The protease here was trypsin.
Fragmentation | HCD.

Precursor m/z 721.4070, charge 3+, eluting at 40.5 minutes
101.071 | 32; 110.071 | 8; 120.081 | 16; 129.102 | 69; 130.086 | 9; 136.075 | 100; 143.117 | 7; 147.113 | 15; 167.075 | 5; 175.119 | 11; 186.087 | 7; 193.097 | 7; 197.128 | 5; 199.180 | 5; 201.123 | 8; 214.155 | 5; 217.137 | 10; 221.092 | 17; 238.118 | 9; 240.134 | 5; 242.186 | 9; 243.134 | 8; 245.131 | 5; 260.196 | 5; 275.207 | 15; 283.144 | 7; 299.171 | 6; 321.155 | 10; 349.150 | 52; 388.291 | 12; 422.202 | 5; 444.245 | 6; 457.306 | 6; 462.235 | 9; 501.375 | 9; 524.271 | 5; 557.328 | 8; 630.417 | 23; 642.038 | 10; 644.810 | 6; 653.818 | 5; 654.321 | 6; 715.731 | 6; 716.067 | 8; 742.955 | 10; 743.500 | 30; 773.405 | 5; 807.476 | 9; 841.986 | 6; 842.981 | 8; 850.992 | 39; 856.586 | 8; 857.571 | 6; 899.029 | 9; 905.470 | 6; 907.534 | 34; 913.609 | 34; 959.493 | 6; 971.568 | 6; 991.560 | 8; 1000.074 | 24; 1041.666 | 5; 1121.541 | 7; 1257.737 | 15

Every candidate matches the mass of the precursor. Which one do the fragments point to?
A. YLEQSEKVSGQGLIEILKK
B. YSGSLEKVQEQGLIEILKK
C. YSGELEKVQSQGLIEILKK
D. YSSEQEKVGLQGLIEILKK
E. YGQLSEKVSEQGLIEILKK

Chosen: E (YGQLSEKVSEQGLIEILKK).

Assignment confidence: 99%
Interpreted peaks: 147.113: y1, 275.207: y2, 388.291: y3, 501.375: y4, 630.417: y5, 743.500: y6, 856.586: y7, 913.609: y8, 457.306: y8^2, 1041.666: y9, 1257.737: y11, 742.955: y13^2, 807.476: y14^2, 850.992: y15^2, 907.534: y16^2, 971.568: y17^2, 1000.074: y18^2, 221.092: b2, 349.150: b3, 462.235: b4, 905.470: b8, 1121.541: b10, 653.818: b12^2, 129.102: y1-H2O, 130.086: y1-NH3, 841.986: y15-H2O^2, 899.029: y16-NH3^2, 991.560: y18-NH3^2, 644.810: b12-H2O^2, 193.097: a2, 321.155: a3, 715.731: p-NH3^3, 186.087: internal GQ, 201.123: internal LS, 242.186: internal LK, 243.134: internal IE, 299.171: internal GQL, 444.245: internal SEKV, 101.071: imm(Q), 136.075: imm(Y), 654.321: b12^2+i, 716.067: p-NH3^3+i